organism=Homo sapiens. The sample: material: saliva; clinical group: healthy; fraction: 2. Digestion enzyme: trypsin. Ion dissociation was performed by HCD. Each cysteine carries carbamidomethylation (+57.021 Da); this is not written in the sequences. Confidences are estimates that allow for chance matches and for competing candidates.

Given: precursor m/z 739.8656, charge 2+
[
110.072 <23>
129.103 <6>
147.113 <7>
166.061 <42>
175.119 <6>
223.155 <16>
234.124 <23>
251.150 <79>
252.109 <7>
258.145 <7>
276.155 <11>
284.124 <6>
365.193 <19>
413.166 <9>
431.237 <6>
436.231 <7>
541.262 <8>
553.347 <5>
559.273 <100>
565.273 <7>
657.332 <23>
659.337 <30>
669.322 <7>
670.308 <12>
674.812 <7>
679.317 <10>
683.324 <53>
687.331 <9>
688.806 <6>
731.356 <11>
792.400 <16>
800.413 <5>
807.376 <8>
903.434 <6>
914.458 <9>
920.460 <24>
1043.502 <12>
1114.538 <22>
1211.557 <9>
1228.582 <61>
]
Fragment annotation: {"y1": 147.113, "y2": 276.155, "y5": 559.273, "y6": 687.331, "y7": 800.413, "y8": 914.458, "y9": 1043.502, "y10": 1114.538, "y11": 1228.582, "y12++": 683.324, "b2": 251.150, "b3": 365.193, "b4": 436.231, "b5": 565.273, "b6": 679.317, "b7": 792.400, "b8": 920.460, "y1-H2O": 129.103, "y2-H2O": 258.145, "y5-H2O": 541.262, "y6-H2O": 669.322, "y6-NH3": 670.308, "y11-NH3": 1211.557, "y12-NH3++": 674.812, "b8-NH3": 903.434, "a2": 223.155, "precursor-NH3++": 731.356, "int. HN": 252.109, "int. PGE": 284.124, "int. PGEQ(+0.98)": 413.166, "imm(H)": 110.072}
Possible sequences: {"IHNAENIQPGEQ(+0.98)K": "99%"}
Modifications: deamidation on Q12; Elemental formula: C62H99N19O23; Theoretical neutral mass: 1477.7161 Da; Bonds covered: 10 of 12; Protein match: Eukaryotic translation initiation factor 4 gamma 1 (EIF4G1, Q04637); Taxon: Homo sapiens; Residues whose order the peaks leave open: P9-E11